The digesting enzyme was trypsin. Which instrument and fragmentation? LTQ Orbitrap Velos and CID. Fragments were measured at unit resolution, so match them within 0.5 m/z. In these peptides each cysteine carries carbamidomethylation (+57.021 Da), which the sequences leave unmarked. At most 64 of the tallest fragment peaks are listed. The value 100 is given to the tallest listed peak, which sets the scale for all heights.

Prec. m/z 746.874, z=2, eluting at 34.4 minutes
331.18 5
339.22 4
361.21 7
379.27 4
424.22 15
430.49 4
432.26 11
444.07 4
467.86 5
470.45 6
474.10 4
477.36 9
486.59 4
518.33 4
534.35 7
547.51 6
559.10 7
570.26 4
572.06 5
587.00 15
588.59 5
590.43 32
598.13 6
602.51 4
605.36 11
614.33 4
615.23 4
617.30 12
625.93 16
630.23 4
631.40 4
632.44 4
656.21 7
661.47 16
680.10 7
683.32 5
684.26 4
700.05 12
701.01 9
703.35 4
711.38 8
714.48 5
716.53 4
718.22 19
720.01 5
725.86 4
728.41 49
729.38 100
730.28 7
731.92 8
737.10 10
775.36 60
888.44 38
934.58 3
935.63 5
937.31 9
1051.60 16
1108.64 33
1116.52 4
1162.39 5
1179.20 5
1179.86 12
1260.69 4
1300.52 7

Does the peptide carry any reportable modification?
None.

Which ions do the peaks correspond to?
y3 +SVR 361.21
y4 +A 432.26
y5 +D 547.51
y6 +N 661.47
y7 +N 775.36
y8 +L 888.44
y9 +Y 1051.60
y10 +G 1108.64
y11 +A 1179.86
y11^2 590.43
y12^2 +A 625.93
b6 605.36
b7 +L 718.22
b5-18 424.22

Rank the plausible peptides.
  ELAAGYLNNDASVR (99%)

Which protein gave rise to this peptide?
Carboxypeptidase M14A (HYQ45_017029, A0A8I3AG00), residues 200 to 213 (not unique: other genes encoding it, 5).

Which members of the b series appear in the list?
b6 and b7.

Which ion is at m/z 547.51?
Ion: y5. m/z: 547.51. Corresponds to the last 5 residues (DASVR), charge 1+.

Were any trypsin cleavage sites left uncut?
No missed cleavages.